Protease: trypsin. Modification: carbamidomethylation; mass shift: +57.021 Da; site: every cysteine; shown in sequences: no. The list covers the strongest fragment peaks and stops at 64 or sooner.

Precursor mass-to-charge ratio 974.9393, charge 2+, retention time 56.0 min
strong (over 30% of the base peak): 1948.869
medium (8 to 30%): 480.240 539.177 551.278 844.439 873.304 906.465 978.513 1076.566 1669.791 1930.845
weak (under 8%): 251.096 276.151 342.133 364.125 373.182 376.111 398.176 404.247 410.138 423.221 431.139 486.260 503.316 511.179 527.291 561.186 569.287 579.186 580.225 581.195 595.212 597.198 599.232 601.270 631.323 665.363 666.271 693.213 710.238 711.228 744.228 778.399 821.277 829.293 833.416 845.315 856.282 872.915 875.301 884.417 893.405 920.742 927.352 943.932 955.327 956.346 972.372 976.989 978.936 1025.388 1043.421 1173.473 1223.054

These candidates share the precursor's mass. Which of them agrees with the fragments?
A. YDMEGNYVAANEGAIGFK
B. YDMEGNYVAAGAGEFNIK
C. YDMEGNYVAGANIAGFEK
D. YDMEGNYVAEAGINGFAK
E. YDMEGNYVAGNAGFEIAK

Option C. A count of matched b and y ions gives 9 for A, 10 for B, 14 for C, 9 for D and 9 for E.

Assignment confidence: 99%
Interpreted peaks:
276.151 → y2
410.138 → b3
423.221 → y3
480.240 → y4
511.179 → a4
539.177 → b4
551.278 → y5
693.213 → b6-NH3
710.238 → b6
778.399 → y7
856.282 → b7-NH3
873.304 → b7
893.405 → y17++
906.465 → y9
972.372 → b8
1025.388 → b9-H2O
1043.421 → b9
1076.566 → y11
1948.869 → precursor